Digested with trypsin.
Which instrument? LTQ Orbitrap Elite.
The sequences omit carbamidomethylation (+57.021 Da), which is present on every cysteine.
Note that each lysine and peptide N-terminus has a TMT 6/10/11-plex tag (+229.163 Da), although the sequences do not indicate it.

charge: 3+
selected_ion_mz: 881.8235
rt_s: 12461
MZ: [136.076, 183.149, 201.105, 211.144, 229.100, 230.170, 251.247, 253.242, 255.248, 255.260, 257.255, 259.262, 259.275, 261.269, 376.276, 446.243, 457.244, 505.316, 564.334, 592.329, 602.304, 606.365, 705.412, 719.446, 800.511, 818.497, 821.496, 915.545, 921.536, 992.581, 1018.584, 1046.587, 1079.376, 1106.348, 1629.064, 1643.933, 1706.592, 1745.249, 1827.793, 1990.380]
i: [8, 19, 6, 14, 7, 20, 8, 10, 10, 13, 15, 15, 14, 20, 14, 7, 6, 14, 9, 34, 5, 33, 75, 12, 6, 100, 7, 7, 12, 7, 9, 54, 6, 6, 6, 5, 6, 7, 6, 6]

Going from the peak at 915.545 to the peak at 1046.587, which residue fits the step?
They sit 131.042 apart, and that matches methionine (M) (residue mass 131.040).

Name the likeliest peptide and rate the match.
QSFILPMPIYTMATTITEK (99%)

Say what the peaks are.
{"818.497": "b5", "705.412": "b4", "1046.587": "b7", "592.329": "b3", "606.365": "y3", "230.170": "whole tag", "183.149": "internal LP-CO", "211.144": "internal LP", "376.276": "y1", "505.316": "y2", "921.536": "y6", "719.446": "y4", "564.334": "a3", "136.076": "imm Y", "992.581": "y7", "915.545": "b6", "229.100": "internal PM", "201.105": "internal PM-CO", "602.304": "internal PMPIY"}